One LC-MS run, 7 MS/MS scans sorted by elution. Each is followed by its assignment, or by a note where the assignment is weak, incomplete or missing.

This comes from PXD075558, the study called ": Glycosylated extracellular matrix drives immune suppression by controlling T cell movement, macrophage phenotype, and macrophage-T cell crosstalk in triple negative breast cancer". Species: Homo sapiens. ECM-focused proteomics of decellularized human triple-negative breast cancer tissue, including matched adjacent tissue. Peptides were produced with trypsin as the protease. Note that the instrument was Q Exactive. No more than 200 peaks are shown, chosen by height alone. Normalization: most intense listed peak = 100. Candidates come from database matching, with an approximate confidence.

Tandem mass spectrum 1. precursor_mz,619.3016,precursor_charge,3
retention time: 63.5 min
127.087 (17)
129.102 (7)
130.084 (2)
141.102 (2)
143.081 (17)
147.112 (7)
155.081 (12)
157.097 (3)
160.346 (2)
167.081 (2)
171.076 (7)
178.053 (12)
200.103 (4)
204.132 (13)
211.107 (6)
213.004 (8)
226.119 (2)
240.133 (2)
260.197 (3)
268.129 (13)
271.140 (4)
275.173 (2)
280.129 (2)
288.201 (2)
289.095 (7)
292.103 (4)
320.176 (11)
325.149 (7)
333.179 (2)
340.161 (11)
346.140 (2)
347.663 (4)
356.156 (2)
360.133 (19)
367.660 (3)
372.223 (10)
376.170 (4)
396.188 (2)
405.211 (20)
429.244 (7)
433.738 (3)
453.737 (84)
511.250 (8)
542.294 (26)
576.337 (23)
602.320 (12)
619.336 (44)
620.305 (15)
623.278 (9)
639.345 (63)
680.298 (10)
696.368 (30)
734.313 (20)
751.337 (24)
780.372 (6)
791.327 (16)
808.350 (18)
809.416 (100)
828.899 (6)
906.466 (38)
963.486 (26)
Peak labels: internal GP-CO = 127.087 | a2 = 129.102 | y1-NH3 = 130.084 | internal P(ox)G-CO = 143.081 | y1 = 147.112 | internal GP = 155.081 | b2 = 157.097 | internal P(ox)G = 171.076 | y2 = 204.132 | internal PP(ox) = 211.107 | internal GPP(ox) = 268.129 | y7^2 = 320.176 | internal GPP(ox)G = 325.149 | internal PGPSG = 396.188 | y9^2 = 405.211 | y10^2 = 453.737 | b6 = 511.250 | y6 = 542.294 | y7 = 639.345 | y8 = 696.368 | y9 = 809.416 | y10 = 906.466 | y11 = 963.486
Leading candidate: VGPP(ox)GSNGNPGPP(ox)GPPGPSGK, 0.50 / VGPPGSNGNP(ox)GPP(ox)GPPGPSGK, 0.20 / anything else, 0.30

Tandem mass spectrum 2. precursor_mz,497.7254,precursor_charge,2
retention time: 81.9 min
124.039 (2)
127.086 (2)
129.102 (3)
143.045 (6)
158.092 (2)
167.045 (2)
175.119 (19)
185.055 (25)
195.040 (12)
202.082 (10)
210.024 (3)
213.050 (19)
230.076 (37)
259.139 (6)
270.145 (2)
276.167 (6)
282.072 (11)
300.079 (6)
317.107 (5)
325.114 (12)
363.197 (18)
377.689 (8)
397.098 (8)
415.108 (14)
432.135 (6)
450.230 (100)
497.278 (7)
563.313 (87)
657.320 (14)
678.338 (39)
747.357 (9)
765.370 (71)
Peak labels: y1-NH3 = 158.092 | y1 = 175.119 | a2 = 202.082 | b2-NH3 = 213.050 | b2 = 230.076 | y2-NH3 = 259.139 | y2 = 276.167 | b3-NH3 = 300.079 | b3 = 317.107 | y3 = 363.197 | b4-NH3 = 415.108 | b4 = 432.135 | y4 = 450.230 | y5 = 563.313 | y6 = 678.338 | y7-H2O = 747.357 | y7 = 765.370
Leading candidate: N(deam)NSDISSTR, 0.80 / NN(deam)SDISSTR, 0.20
Organism: Homo sapiens

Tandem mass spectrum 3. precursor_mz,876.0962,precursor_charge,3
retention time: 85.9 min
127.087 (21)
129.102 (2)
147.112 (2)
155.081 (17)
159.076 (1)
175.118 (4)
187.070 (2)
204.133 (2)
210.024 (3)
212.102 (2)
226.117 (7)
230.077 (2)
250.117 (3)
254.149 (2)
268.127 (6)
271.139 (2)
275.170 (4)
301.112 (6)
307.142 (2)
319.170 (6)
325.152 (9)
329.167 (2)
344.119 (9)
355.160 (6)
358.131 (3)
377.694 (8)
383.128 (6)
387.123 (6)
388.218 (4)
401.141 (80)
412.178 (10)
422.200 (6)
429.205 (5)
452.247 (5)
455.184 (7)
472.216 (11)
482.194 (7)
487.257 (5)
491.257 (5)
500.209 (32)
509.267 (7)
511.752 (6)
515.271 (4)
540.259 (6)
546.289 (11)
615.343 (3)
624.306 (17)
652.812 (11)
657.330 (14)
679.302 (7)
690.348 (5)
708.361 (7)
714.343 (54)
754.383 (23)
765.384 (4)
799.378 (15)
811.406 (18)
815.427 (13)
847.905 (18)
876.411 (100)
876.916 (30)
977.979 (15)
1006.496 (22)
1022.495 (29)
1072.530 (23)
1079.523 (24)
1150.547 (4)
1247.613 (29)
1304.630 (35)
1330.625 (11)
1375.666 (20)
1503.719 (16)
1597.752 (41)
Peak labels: none made
Leading candidate: no confident match

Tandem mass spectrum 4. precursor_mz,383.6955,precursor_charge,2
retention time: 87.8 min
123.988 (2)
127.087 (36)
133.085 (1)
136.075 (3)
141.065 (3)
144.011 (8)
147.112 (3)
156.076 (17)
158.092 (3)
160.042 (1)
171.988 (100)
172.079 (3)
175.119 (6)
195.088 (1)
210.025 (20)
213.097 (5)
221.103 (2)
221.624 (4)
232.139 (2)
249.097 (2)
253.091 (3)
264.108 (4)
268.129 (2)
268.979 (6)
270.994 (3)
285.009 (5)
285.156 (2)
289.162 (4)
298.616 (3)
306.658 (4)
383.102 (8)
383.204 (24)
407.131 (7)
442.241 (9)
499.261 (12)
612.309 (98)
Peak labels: a2 = 127.087 | y1-NH3 = 158.092 | y1 = 175.119 | y4^2 = 221.624 | y2 = 232.139 | b3 = 268.129 | y6^2 = 306.658 | y4 = 442.241 | y5 = 499.261 | y6 = 612.309
Leading candidate: GPP(ox)GPP(ox)GR, 0.65 / anything else, 0.35

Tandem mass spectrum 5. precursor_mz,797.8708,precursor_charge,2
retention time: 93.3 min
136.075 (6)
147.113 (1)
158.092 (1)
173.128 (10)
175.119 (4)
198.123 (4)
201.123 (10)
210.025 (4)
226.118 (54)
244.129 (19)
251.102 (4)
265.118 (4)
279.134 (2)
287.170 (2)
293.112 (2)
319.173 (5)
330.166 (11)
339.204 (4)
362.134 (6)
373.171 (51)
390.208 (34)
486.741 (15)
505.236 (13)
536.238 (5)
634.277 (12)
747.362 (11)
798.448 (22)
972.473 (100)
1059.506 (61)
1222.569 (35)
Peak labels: Imm-Y = 136.075 | y1-NH3 = 158.092 | y1 = 175.119 | b2-H2O = 226.118 | b2 = 244.129 | internal YS = 251.102 | internal EY-CO = 265.118 | internal EY = 293.112 | y3 = 319.173 | internal PQL = 339.204 | b3 = 373.171 | y4 = 390.208 | y9^2 = 486.741 | y5 = 505.236 | b4 = 536.238 | y6 = 634.277 | y7 = 747.362 | y9 = 972.473 | y10 = 1059.506 | y11 = 1222.569
Leading candidate: (carb)-SIEYSPQLEDAGSR, 0.90
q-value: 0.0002
Organism: Homo sapiens

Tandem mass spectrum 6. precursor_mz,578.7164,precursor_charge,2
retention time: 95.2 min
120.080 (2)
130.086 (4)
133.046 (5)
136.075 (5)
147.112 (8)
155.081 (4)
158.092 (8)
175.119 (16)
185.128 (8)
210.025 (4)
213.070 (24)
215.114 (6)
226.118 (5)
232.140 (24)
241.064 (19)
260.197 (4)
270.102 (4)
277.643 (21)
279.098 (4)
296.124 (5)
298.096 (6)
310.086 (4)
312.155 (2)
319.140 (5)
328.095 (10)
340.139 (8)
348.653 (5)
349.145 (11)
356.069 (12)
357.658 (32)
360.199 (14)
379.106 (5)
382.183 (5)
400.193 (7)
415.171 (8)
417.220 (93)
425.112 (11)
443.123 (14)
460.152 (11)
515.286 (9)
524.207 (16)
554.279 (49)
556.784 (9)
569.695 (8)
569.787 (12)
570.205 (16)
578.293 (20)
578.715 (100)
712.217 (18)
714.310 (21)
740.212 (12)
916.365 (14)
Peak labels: y1-NH3 = 158.092 | y1 = 175.119 | a2 = 213.070 | y2-NH3 = 215.114 | y2 = 232.140 | b2 = 241.064 | internal C(cam)H-CO = 270.102 | y5^2 = 277.643 | internal C(cam)H = 298.096 | b3-H2O = 310.086 | b3 = 328.095 | y6-NH3^2 = 349.145 | y6^2 = 357.658 | y3 = 360.199 | y4-NH3 = 400.193 | y7^2 = 415.171 | y4 = 417.220 | b4-H2O = 425.112 | b4 = 443.123 | internal PSDC(cam) = 460.152 | y5 = 554.279 | p-NH3^2 = 570.205 | p^2 = 578.715 | a6 = 712.217 | y6 = 714.310 | b6 = 740.212 | y8 = 916.365
Leading candidate: C(pyrocam)PSDC(cam)HGQGR, 0.75 / anything else, 0.25

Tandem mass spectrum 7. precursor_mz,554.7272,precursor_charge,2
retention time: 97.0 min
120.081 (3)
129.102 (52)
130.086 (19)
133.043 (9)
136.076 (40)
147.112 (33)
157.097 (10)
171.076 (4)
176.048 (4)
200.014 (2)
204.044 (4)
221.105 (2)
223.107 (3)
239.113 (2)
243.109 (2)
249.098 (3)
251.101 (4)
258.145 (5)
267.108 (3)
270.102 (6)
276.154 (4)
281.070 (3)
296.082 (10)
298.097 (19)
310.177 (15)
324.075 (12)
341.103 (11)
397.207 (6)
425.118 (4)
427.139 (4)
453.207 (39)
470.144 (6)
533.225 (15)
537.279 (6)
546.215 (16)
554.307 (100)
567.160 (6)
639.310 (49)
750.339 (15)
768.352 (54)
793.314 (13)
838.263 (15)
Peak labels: y1-H2O = 129.102 | y1-NH3 = 130.086 | Imm-C(cam) = 133.043 | Imm-Y = 136.076 | y1 = 147.112 | a1 = 176.048 | b1 = 204.044 | internal SY-CO = 223.107 | internal HE-CO = 239.113 | internal GGQ = 243.109 | internal HE-H2O = 249.098 | internal SY = 251.101 | internal HE = 267.108 | y2 = 310.177 | b2 = 341.103 | y3 = 397.207 | y8^2 = 453.207 | b3 = 470.144 | p-NH3^2 = 546.215 | y6 = 639.310 | y7-H2O = 750.339 | y7 = 768.352
Leading candidate: (carb)-C(cam)HEGGQSYK, 0.90
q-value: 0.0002
Organism: Homo sapiens